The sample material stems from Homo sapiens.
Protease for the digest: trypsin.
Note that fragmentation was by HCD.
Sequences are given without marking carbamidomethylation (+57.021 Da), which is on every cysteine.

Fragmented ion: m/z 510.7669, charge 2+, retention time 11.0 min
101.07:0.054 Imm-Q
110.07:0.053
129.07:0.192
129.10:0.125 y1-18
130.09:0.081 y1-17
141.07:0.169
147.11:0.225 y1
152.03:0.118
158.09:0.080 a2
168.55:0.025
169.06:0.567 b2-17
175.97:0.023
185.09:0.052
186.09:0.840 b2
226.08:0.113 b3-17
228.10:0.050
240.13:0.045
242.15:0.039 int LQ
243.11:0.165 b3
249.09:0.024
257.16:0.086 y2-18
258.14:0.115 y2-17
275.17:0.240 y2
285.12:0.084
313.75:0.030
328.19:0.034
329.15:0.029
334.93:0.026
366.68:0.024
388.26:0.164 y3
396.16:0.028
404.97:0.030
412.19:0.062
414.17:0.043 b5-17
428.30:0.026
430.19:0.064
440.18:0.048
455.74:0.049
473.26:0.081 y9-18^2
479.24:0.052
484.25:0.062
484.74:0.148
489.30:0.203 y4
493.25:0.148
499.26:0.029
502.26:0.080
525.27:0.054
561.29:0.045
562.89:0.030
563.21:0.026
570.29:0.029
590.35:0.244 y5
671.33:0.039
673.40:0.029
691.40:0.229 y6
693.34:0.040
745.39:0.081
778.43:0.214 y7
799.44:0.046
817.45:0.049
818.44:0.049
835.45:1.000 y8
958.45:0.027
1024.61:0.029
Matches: {"GQGSTTTLQK": "99%"}
Molecular formula: C41H73N13O17
Monoisotopic mass: 1019.5247 Da
Intensity explained: 67%
Cleavages seen: 8 of 9
Measured neutral mass: 1019.519 Da
Stretches of unproven order: G1-Q2